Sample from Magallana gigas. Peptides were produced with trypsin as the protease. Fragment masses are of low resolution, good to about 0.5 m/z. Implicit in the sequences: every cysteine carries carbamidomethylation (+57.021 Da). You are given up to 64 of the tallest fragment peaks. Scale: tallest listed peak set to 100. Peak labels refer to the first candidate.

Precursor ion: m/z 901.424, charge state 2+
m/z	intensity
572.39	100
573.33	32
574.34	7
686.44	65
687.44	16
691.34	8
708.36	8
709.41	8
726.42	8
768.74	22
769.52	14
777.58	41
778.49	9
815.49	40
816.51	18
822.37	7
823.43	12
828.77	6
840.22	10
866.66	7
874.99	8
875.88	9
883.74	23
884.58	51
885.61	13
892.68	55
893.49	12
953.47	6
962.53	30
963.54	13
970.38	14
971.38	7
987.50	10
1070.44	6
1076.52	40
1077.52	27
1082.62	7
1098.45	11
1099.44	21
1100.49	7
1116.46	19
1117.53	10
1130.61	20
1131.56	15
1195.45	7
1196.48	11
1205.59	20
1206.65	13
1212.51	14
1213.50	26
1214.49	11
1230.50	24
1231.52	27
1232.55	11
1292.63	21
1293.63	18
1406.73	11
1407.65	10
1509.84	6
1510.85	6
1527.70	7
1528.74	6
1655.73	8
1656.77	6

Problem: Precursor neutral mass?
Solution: Multiplying (m/z − 1.00728) by 2 gives a neutral mass of 1800.833 Da.

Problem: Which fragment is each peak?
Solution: 572.39 (y5), 686.44 (y6), 892.68 (precursor-H2O++), 777.58 (y13++), 815.49 (y7), 1076.52 (y9), 573.33 (y5 M+1), 962.53 (y8), 1077.52 (y9 M+1), 1213.50 (b10-NH3), 1230.50 (b10), 1099.44 (b9-NH3), 1292.63 (y11), 1205.59 (y10), 1116.46 (b9), 816.51 (y7 M+1), 1293.63 (y11 M+1), 687.44 (y6 M+1), 1212.51 (b10-H2O), 970.38 (b8-NH3), 963.54 (y8 M+1), 1206.65 (y10 M+1), 823.43 (b7-NH3), 1214.49 (b10-NH3 M+1), 1406.73 (y12), 1098.45 (b9-H2O), 987.50 (b8), 1117.53 (b9 M+1), 1407.65 (y12 M+1), 708.36 (b6-H2O), 726.42 (b6), 1655.73 (b14), 1100.49 (b9-NH3 M+1), 1527.70 (b13), 822.37 (b7-H2O), 971.38 (b8-NH3 M+1), 1656.77 (b14 M+1), 1528.74 (b13 M+1)

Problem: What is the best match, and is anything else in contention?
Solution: FTFNSENFENPSLQK, very strong

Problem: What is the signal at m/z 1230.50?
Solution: At m/z 1230.50: b10, corresponding to the first 10 residues (FTFNSENFEN), charge 1+.

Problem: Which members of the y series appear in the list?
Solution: y5, y6, y7, y8, y9, y10, y11, y12 and y13.

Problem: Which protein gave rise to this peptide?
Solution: DNA helicase (A0A8W8NM60), residues 480 to 494 (not unique: other genes encoding it, 7).